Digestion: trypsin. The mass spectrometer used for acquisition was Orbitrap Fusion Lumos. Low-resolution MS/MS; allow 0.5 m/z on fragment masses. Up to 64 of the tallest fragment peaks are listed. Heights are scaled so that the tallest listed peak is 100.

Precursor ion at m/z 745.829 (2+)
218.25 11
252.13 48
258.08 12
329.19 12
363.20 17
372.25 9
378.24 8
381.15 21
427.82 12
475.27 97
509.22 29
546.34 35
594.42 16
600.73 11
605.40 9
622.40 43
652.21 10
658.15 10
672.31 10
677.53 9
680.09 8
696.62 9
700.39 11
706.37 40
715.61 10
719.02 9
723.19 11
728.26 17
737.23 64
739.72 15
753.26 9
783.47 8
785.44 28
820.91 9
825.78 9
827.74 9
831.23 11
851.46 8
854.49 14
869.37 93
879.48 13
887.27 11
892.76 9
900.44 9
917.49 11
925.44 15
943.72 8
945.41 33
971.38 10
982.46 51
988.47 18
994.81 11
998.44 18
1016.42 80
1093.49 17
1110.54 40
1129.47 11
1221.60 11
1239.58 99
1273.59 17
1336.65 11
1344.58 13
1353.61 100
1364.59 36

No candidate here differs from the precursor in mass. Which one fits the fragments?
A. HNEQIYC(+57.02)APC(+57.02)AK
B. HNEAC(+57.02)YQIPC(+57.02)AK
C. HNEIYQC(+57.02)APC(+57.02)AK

A, sequence HNEQIYC(+57.02)APC(+57.02)AK.

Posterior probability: 0.99
Peaks accounted for:
y2	218.25
b2	252.13
b3-H2O	363.20
y3	378.24
b3	381.15
y4	475.27
b4	509.22
y5	546.34
a5	594.42
b5	622.40
y11++	677.53
y6	706.37
p-H2O++	737.23
b6	785.44
y7	869.37
b7	945.41
y8	982.46
a8	988.47
b8-H2O	998.44
b8	1016.42
y9-NH3	1093.49
y9	1110.54
y10-H2O	1221.60
y10	1239.58
b10	1273.59
b11	1344.58
y11	1353.61